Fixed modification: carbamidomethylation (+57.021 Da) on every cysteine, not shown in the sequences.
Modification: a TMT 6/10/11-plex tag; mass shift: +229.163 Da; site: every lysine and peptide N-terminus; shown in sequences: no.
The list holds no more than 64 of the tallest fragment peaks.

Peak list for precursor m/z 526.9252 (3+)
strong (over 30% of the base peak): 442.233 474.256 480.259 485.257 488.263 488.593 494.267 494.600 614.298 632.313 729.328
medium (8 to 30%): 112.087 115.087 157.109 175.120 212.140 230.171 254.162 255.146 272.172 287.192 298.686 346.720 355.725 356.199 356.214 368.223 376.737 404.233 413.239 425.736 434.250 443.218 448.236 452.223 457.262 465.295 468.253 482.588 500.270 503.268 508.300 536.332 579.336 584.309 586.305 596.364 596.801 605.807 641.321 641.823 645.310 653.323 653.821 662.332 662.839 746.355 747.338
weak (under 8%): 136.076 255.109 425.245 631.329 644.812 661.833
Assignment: GS[Phospho]EEDRAPRPR
Confidence in the match: 0.99
Could also be: none close
Calculated mass: 1577.7514 Da
Backbone bonds with an ion: 6 of 10
Protein: Secretogranin-1 (Chgb, P16014)
Species: Mus musculus
Neutral mass: 1577.754 Da
Peak assignments:
112.087: imm. R-NH3
157.109: y1-H2O
175.120: y1
230.171: intact tag
254.162: y2-H2O
255.146: y2-NH3
272.172: y2
287.192: b1
298.686: y5++
356.214: b2-H3PO4
368.223: y6-NH3++
376.737: y6++
425.245: y7-H2O++
425.736: y7-NH3++
434.250: y7++
443.218: b6-H3PO4++
485.257: b3-H3PO4
494.267: precursor-H3PO4+++
494.600: precursor-H3PO4+++ isotope
508.300: y4-NH3
579.336: y5-NH3
596.364: y5
614.298: b4-H3PO4
729.328: b5-H3PO4

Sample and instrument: Species: Mus musculus. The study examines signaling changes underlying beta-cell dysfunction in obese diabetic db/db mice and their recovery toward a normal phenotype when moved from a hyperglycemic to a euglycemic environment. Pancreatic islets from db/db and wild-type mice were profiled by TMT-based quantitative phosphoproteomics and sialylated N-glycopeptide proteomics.